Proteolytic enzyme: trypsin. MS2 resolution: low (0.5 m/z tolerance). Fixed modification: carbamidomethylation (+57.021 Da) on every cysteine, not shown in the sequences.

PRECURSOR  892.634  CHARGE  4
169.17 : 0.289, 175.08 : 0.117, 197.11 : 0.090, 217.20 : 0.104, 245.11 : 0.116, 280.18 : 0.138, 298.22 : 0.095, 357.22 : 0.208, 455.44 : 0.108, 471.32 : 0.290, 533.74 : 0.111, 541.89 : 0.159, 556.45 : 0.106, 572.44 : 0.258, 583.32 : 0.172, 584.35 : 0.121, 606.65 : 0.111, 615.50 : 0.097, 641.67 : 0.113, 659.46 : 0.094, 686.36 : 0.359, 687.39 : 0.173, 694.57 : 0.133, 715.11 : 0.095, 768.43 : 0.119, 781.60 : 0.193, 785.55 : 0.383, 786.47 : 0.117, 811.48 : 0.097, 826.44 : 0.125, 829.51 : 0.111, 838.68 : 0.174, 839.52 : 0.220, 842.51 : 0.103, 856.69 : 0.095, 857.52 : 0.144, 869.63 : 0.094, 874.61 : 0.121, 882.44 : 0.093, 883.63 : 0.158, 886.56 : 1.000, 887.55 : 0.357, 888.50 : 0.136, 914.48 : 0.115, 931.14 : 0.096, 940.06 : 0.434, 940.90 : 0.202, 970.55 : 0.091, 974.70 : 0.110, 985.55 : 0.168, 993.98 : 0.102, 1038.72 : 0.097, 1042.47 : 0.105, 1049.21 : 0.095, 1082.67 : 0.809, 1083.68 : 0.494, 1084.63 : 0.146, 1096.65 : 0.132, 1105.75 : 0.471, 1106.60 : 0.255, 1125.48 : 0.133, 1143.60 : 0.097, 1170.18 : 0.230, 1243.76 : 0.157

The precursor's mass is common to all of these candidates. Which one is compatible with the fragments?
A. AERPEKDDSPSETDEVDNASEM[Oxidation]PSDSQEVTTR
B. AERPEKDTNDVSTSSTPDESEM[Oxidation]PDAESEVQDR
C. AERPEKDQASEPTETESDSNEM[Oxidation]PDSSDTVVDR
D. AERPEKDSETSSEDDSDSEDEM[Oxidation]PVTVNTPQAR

Candidate D, AERPEKDSETSSEDDSDSEDEM[Oxidation]PVTVNTPQAR. b and y ions matched: 9 for A, 7 for B, 8 for C and 26 for D.

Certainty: 99%
Explained peaks:
y1: 175.08
b3: 357.22
y4: 471.32
y10++: 541.89
y5 or b10++: 572.44
b5: 583.32
y11++: 615.50
b12++: 659.46
y6: 686.36
y6 iso1: 687.39
y7-NH3: 768.43
b14++: 781.60
y7: 785.55
y7 iso1: 786.47
b7: 826.44
b16++: 882.44
y8: 886.56
y8 iso1: 887.55
b17-H2O++: 931.14
b17++: 940.06
y9: 985.55
b9: 1042.47
y10: 1082.67
y10 iso1: 1083.68
b20-H2O++: 1096.65
b20++: 1105.75
b10: 1143.60
b21++: 1170.18
b22++: 1243.76